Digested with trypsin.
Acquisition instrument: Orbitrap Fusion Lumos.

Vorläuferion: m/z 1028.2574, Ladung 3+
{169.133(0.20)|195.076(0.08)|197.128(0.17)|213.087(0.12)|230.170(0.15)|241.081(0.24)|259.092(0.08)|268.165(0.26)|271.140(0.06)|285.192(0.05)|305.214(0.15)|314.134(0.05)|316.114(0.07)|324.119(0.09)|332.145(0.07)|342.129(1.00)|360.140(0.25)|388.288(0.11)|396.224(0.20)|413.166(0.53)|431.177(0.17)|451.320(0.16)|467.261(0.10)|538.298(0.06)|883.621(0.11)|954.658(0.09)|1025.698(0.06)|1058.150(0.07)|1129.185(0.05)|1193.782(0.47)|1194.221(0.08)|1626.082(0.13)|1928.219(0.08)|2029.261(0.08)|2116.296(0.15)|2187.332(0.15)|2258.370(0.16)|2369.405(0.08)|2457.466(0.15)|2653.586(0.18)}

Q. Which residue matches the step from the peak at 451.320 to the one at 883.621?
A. Gap 432.301: lysine (K) with a TMTpro tag, residue mass 432.302.

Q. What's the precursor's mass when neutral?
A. By the relation M = (m/z − 1.00728) × 3, M is 3081.750 Da.

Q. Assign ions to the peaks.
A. [(451.32, "y1+ +K[TMTpro]"), (883.62, "y2+ +K[TMTpro]"), (954.66, "y3+ +A"), (1025.70, "y4+ +A"), (1193.78, "y6+ +PA"), (1626.08, "y7+ +K[TMTpro]"), (1058.15, "y12++"), (1129.19, "y14++ +AA"), (259.09, "b2+ +[Acetyl]-SE"), (360.14, "b3+ +T"), (431.18, "b4+ +A"), (241.08, "b2-H2O+"), (342.13, "b3-H2O+"), (413.17, "b4-H2O+"), (332.15, "a3+"), (169.13, "internal-PV-CO"), (197.13, "internal-PV"), (268.17, "internal-APV"), (271.14, "internal-AQA"), (396.22, "internal-PVAQ"), (467.26, "internal-PVAQA"), (538.30, "internal-PVAQAA"), (305.21, "cleaved tag")]

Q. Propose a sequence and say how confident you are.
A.
1. [Acetyl]-SETAPVAQAASTATEK[TMTpro]PAAAK[TMTpro]K[TMTpro] (high, 99%)

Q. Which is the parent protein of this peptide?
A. Histone H1.1 (H1-1, P43275), residues 2 to 23.

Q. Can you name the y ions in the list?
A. y1, y2, y3, y4, y6, y7, y12 and y14.